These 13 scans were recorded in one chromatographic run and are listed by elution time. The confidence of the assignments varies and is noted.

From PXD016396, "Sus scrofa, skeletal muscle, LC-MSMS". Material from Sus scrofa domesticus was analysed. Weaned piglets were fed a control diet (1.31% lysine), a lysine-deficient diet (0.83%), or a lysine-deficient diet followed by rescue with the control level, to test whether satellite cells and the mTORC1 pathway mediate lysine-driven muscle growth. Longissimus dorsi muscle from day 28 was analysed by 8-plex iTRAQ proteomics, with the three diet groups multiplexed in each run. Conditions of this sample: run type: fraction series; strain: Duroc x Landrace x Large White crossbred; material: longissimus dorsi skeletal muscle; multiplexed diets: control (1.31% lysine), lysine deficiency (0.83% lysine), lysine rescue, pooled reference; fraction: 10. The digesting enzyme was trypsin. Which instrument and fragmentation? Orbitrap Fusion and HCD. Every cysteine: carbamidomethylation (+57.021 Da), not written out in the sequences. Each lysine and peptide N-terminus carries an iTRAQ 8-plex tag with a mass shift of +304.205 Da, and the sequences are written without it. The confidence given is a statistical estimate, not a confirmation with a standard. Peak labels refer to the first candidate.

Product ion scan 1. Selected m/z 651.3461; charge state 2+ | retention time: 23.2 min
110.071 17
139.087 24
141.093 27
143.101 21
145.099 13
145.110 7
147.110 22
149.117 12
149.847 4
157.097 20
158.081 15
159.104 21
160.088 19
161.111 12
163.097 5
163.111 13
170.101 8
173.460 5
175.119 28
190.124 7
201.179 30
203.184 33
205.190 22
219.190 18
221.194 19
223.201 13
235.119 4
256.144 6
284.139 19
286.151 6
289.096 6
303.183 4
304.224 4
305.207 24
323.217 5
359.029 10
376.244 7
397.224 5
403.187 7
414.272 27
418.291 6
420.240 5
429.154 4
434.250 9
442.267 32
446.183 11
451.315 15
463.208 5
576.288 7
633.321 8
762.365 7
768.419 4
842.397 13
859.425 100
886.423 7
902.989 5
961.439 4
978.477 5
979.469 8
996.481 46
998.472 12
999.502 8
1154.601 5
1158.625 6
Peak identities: y1 +R at 175.119, y2 +Q at 303.183, y3 +C at 463.208, y4 +I at 576.288, y5 +W at 762.365, y6 +P at 859.425, b1 +H at 442.267, y2-NH3 at 286.151, y3-NH3 at 446.183, y6-NH3 at 842.397, a1 at 414.272, int. PWI at 397.224, immonium H at 110.071
Interpretation: HPWICQR isolated at M+1
Confidence in the match: very strong

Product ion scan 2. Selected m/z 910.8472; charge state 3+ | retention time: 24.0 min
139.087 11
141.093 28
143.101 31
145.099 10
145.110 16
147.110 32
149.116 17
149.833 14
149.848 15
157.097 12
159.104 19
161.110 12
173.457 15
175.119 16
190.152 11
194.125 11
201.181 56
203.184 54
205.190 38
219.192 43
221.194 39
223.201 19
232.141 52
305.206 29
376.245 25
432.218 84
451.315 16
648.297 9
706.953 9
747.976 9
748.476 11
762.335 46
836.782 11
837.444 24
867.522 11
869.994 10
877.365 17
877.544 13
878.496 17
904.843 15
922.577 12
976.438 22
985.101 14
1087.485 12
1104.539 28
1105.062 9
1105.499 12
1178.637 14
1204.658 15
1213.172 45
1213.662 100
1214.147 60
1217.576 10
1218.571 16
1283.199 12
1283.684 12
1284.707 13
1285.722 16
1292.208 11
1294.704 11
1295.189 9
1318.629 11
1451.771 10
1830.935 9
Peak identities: y1 +R at 175.119, y2 +G at 232.141, y4 +AE at 432.218, y6 +TD at 648.297, y7 +N at 762.335, y8 +D at 877.365, y9 +V at 976.438, y11 +IQ at 1217.576, y12 +T at 1318.629, b1 +A at 376.245, b5^2 at 706.953, b10^2 at 985.101, y10-NH3 at 1087.485, b6-H2O^2 at 748.476, precursor-H2O^3 at 904.843
Interpretation: AKN[Deamidated]GKTIQVDNTDAEGR
Confidence in the match: weak
Alternatives: AKNGKTIQVDNTDAEGR isolated at M+1, weak
The 1 Da shift has two readings: isotope or deamidation.

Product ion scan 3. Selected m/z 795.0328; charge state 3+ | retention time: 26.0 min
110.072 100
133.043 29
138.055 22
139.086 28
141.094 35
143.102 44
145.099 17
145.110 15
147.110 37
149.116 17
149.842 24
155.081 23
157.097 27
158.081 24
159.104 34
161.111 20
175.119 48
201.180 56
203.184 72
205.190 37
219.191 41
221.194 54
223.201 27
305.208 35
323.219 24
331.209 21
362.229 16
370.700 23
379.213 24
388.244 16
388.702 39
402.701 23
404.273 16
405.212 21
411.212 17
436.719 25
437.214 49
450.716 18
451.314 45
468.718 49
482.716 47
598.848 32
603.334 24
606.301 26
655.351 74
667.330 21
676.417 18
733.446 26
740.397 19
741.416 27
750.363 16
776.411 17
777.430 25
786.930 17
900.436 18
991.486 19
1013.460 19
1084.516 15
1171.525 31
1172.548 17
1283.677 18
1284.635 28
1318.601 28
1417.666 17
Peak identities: y1 +R at 175.119, y5 at 655.351, y8 +NED at 1013.460, y10 +SA at 1171.525, y11 +F at 1318.601, y12 +V at 1417.666, b3 +M[Oxidation]TN at 667.330, b4^2 +H at 402.701, b5^2 +C at 482.716, b3-CH4SO at 603.334, b4-CH4SO at 740.397, int. VFSA at 405.212, immonium H at 110.072, immonium C(cam) at 133.043
Interpretation: M[Oxidation]TNHCVFSANEDHETIR isolated at M+2
Confidence in the match: very strong

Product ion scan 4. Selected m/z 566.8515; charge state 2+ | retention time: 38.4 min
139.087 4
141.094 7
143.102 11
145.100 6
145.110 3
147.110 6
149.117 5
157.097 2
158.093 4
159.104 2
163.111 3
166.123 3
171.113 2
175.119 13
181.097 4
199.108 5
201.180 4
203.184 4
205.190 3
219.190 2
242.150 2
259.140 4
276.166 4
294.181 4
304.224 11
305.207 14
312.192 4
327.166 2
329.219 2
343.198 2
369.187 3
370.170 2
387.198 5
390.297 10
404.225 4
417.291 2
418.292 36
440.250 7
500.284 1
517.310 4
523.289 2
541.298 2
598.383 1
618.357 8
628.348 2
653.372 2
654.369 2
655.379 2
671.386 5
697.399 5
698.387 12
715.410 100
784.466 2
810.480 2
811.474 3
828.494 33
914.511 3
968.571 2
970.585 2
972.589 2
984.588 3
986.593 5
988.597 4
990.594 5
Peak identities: y1 +R at 175.119, y2 +T at 276.166, y3 +Q at 404.225, y4 +L at 517.310, y5 +T at 618.357, y6 +P at 715.410, y1-NH3 at 158.093, y2-NH3 at 259.140, y3-NH3 at 387.198, y4-NH3 at 500.284, y6-H2O at 697.399, y6-NH3 at 698.387, b3-H2O at 598.383, int. PT-CO at 171.113, int. PT-H2O at 181.097, int. PT at 199.108, int. LQ at 242.150, int. PTL-H2O at 294.181, int. PTL at 312.192, int. TLQ at 343.198, int. PTLQ at 440.250, int. PTLQT at 541.298
Interpretation: IPTLQTR
Confidence in the match: very strong

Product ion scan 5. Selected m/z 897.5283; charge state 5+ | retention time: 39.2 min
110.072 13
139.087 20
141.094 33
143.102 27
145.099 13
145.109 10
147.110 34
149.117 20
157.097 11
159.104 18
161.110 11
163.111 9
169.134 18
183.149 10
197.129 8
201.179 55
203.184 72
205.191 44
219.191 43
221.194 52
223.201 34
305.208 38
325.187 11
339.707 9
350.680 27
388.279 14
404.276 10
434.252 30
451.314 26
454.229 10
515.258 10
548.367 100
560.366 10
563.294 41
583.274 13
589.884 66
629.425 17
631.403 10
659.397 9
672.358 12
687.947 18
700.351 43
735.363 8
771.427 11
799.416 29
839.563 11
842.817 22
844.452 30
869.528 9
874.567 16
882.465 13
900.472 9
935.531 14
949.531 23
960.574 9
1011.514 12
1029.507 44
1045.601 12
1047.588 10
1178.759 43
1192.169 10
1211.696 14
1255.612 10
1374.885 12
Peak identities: y1 +K at 451.314, y2 +P at 548.367, y5 +PTK at 1178.759, y5^2 at 589.884, y7 +PV at 1374.885, y7^2 at 687.947, b1 +E at 434.252, b2 +E at 563.294, b3 +H at 700.351, b3^2 at 350.680, b4 +V at 799.416, b5 +T at 900.472, b6 +E at 1029.507, b6^2 at 515.258, b8 +PE at 1255.612, b9^2 +K at 844.452, b11^2 +PI at 949.531, b13^2 +PV at 1047.588, b14^3 +K at 842.817, b5-H2O at 882.465, a3 at 672.358, a4 at 771.427, int. PV-CO at 169.134, int. PV at 197.129, int. PVQ at 325.187, int. PVQE at 454.229, int. PVK at 629.425, int. PTK at 631.403, int. PEK at 659.397, int. PIPVK at 839.563, int. PEKPI at 869.528, immonium H at 110.072, intact tag at 305.208
Interpretation: EEHVTEPEKPIPVKPVQEEPVPTKPK isolated at M+1
Confidence in the match: strong

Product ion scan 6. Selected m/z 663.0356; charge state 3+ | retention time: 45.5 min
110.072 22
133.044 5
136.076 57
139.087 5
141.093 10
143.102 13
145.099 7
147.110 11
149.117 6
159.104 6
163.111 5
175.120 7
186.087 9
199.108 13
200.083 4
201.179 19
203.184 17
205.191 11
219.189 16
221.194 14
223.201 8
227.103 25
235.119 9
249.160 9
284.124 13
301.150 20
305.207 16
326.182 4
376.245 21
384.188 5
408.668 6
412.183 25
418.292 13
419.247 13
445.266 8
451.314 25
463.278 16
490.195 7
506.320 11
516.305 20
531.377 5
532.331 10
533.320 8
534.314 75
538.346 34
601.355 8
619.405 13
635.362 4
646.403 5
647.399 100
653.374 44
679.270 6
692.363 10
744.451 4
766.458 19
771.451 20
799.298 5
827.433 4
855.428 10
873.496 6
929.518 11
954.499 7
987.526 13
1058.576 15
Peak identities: y1 +K at 451.314, y2 +S at 538.346, y3 +D at 653.374, y4 +I at 766.458, y5 +Y at 929.518, b1 +A at 376.245, b2 +S at 463.278, b3 +A at 534.314, b4 +I at 647.399, b5 +P at 744.451, b6 +E at 873.496, b8 +GQ at 1058.576, y3-H2O at 635.362, b2-H2O at 445.266, b3-H2O at 516.305, a3 at 506.320, a4 at 619.405, int. GQ at 186.087, int. PE-CO at 199.108, int. PE at 227.103, int. PEG at 284.124, int. PEGQ at 412.183, immonium Y at 136.076
Interpretation: ASAIPEGQYIDSK
Confidence in the match: very strong

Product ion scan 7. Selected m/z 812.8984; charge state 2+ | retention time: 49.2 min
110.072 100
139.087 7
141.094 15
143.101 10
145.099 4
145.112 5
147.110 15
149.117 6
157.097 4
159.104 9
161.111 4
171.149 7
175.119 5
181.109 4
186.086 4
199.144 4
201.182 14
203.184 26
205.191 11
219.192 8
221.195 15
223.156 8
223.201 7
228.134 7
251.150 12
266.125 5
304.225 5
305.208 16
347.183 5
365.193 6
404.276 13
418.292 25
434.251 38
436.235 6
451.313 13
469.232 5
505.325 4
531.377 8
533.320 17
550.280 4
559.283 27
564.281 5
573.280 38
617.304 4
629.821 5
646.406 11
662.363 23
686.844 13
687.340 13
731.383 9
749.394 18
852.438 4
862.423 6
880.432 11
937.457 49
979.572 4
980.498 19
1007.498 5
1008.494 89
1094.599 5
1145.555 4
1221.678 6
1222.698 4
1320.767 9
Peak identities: y5 at 617.304, b1 +E at 434.251, b2 +V at 533.320, b3 +E at 662.363, b4 +S at 749.394, b5 +M at 880.432, b6 +G at 937.457, b7 +A at 1008.494, b8 +H at 1145.555, b8^2 at 573.280, b9^2 +L at 629.821, b10^2 +N at 686.844, b4-H2O at 731.383, b5-H2O at 862.423, b8-H2O^2 at 564.281, a2 at 505.325, a5 at 852.438, a7 at 980.498, int. NA at 186.086, int. HL-CO at 223.156, int. LN at 228.134, int. HL at 251.150, int. GAH at 266.125, int. HLN at 365.193, immonium H at 110.072, b10^2 13C at 687.340
Interpretation: EVESMGAHLNAY
Confidence in the match: very strong

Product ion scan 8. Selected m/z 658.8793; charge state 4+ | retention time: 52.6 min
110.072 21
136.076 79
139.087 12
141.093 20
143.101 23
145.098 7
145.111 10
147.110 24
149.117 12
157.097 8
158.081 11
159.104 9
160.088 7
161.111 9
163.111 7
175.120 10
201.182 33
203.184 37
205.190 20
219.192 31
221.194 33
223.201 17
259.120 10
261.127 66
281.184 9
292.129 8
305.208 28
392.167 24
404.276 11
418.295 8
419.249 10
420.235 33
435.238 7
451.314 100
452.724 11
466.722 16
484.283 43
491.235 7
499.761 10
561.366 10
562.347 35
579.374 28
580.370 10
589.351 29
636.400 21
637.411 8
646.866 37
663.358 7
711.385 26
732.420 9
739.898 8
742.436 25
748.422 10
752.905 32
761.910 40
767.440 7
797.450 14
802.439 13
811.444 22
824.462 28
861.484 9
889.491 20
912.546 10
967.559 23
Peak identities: y1 +K at 451.314, y2 +Q at 579.374, y3 +Y at 742.436, y5 +GL at 912.546, b1 +N at 419.249, b7^2 at 711.385, b8^2 +T at 761.910, b9^2 +V at 811.444, b11^2 +VG at 889.491, y2-NH3 at 562.347, b8-H2O^2 at 752.905, b9-H2O^2 at 802.439, immonium Y at 136.076, intact tag at 305.208
Interpretation: NKDP[Oxidation]LNDTVVGLYQK
Confidence in the match: moderate

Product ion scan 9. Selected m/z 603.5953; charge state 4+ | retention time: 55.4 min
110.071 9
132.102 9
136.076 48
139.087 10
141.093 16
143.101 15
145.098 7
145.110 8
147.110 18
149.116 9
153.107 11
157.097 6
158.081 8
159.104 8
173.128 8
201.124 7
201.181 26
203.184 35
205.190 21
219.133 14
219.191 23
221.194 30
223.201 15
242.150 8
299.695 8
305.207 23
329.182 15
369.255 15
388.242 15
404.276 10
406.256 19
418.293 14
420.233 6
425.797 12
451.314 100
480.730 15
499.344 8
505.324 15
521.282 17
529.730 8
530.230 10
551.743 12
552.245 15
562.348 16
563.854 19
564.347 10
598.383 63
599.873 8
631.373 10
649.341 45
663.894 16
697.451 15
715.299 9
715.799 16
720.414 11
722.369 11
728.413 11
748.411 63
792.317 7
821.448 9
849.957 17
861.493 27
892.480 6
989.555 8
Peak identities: y1 +K at 451.314, y2 +F at 598.383, y2^2 at 299.695, b1^2 +K at 369.255, b2^2 +L at 425.797, b4^2 +FE at 563.854, b6^2 +AE at 663.894, b7^2 +E at 728.413, b9^2 +QD at 849.957
Interpretation: KLFEAEEQDLFK isolated at M+2
Confidence in the match: strong
Alternatives: KLFEAEEQ[Deamidated]DLFK isolated at M+1, very weak
The 1 Da shift has two readings: isotope or deamidation.

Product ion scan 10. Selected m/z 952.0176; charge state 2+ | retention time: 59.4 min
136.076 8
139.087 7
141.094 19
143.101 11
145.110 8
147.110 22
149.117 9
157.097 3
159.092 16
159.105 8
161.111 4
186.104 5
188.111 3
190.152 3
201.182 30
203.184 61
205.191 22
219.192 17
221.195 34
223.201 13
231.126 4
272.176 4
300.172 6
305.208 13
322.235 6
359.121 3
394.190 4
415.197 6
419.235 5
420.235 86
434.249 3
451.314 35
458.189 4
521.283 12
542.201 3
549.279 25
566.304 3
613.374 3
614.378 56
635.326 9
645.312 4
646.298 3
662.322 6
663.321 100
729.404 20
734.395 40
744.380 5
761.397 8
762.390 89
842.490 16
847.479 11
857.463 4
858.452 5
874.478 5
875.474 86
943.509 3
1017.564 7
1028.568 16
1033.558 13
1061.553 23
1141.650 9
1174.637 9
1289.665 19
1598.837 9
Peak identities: y1 +K at 451.314, y2 +Y at 614.378, y3 +D at 729.404, y4 +L at 842.490, y5 +W at 1028.568, y6 +L at 1141.650, b1 +D at 420.235, b2 +E at 549.279, b3 +N at 663.321, b4 +V at 762.390, b5 +L at 875.474, b6 +W at 1061.553, b7 +L at 1174.637, b8 +D at 1289.665, b3-H2O at 645.312, b3-NH3 at 646.298, b4-H2O at 744.380, b5-H2O at 857.463, b5-NH3 at 858.452, a2 at 521.283, a3 at 635.326, a4 at 734.395, a5 at 847.479, a6 at 1033.558, precursor-NH3^2 at 943.509, int. LW-CO at 272.176, int. LW at 300.172, int. WLD at 415.197, immonium Y at 136.076, immonium W at 159.092
Interpretation: DENVLWLDYK
Confidence in the match: very strong

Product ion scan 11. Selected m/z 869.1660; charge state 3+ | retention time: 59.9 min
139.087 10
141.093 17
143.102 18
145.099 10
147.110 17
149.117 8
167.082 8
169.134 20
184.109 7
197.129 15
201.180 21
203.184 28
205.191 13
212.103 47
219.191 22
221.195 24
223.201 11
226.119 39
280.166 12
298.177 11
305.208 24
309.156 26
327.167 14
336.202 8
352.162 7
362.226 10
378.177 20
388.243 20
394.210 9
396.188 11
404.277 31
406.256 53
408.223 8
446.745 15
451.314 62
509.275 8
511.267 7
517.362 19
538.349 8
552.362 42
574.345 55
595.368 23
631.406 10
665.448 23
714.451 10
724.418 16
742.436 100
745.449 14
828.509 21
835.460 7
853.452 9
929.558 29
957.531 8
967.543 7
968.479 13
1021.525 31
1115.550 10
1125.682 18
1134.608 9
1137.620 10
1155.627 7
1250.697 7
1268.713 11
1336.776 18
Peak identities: y1 +K at 451.314, y2 +T at 552.362, y3 +L at 665.448, y4 +Y at 828.509, y5 +T at 929.558, y7 +PV at 1125.682, y9 +PN at 1336.776, b1 +T at 406.256, b3 +PA at 574.345, b5 +PA at 742.436, b7 +PQ at 967.543, b9 +TS at 1155.627, b10 +L at 1268.713, b5-H2O at 724.418, b9-H2O at 1137.620, b10-H2O at 1250.697, int. SLP-H2O at 280.166, int. SLP at 298.177, int. PNP at 309.156, int. PQT at 327.167, int. PAPQ at 394.210, int. PNPV at 408.223
Interpretation: TPAPAPQTSLPNPVTYLTK isolated at M+1
Confidence in the match: very strong

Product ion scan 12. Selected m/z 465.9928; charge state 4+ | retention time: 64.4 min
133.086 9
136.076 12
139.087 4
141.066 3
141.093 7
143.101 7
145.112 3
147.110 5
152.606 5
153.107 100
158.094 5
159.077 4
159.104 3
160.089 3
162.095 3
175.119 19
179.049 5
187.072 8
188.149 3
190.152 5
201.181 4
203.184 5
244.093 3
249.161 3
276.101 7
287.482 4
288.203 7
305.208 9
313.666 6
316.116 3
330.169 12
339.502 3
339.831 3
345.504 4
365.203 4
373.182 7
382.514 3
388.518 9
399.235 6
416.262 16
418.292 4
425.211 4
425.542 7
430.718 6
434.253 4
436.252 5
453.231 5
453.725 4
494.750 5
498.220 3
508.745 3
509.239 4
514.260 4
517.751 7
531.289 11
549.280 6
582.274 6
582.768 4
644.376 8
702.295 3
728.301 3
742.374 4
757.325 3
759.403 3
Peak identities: y1 +R at 175.119, y2 +L at 288.203, y3 +Q at 416.262, y4 +D at 531.289, y5 +L at 644.376, y6 +D at 759.403, b1 +I at 418.292, y1-NH3 at 158.094, y3-NH3 at 399.235, y4-NH3 at 514.260, y6-NH3 at 742.374, immonium Y at 136.076
Interpretation: IGEEYIADLDQLR with a sodium ion in place of a proton (+21.982 Da) (unlocalised)
Confidence in the match: strong

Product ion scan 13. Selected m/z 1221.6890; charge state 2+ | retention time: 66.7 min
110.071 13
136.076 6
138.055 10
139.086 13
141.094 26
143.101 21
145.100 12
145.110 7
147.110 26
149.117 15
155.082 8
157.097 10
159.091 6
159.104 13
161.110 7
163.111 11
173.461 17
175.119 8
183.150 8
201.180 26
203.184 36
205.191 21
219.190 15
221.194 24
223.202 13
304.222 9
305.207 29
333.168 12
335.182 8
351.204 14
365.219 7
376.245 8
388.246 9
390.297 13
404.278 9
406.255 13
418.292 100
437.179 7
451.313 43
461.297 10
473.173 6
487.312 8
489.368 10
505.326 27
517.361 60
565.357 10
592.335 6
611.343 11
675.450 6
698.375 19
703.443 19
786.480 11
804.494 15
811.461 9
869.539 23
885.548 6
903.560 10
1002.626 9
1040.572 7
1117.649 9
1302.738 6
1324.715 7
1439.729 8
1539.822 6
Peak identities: y1 +K at 451.313, y2 +C at 611.343, y3 +S at 698.375, y4 +L at 811.461, y6 +QT at 1040.572, y9 +ANV at 1324.715, y10 +D at 1439.729, b1 +L at 418.292, b2 +V at 517.361, b3 +W at 703.443, b4 +T at 804.494, b5 +V at 903.560, b6 +V at 1002.626, b7 +D at 1117.649, b9 +AN at 1302.738, b4-H2O at 786.480, b5-H2O at 885.548, a1 at 390.297, a2 at 489.368, a3 at 675.450, immonium W at 159.091
Interpretation: LVWTVVDANVQTLSCK isolated at M+1
Confidence in the match: very strong